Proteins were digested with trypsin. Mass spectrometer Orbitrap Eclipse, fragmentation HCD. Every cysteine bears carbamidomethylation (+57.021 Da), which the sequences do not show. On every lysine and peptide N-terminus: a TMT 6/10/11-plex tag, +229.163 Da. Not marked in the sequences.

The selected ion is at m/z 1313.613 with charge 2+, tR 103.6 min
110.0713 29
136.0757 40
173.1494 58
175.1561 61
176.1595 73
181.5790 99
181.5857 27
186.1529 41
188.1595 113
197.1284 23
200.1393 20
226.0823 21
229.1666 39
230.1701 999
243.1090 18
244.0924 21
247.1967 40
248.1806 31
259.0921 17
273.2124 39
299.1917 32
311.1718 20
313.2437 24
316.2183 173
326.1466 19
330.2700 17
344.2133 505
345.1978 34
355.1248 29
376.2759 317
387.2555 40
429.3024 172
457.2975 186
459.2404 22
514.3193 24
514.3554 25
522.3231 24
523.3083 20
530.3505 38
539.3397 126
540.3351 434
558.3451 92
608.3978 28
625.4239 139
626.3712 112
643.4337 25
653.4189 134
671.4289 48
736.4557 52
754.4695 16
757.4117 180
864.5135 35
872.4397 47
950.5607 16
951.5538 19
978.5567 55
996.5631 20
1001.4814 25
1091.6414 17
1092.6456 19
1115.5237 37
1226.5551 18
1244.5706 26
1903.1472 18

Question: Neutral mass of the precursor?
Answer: Subtract 1.00728 from the m/z and multiply the result by 2: 2625.211 Da.

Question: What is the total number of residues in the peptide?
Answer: 17 amino acid residues.

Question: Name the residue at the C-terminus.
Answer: K, that is, lysine.

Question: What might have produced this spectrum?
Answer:
  NLT(ph)LM(ox)QNIEENEDMSYK (0.99)

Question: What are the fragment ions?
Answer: [(136.08, "Imm-Y"), (226.08, "int. EN-18"), (230.17, "intact tag"), (243.11, "int. QN"), (244.09, "int. EN"), (259.09, "int. EE"), (316.22, "a1"), (344.21, "b1"), (376.28, "y1"), (429.30, "a2"), (457.30, "b2"), (539.34, "y2"), (540.34, "b3-98"), (626.37, "y3"), (653.42, "b4-98"), (757.41, "y4"), (872.44, "y5"), (1001.48, "y6"), (1115.52, "y7"), (1226.56, "y8-18"), (1244.57, "y8")]

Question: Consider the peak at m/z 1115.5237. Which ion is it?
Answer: That's y7 at m/z 1115.5237, in other words the last 7 residues (NEDMSYK), charge 1+.

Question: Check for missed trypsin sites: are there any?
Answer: None.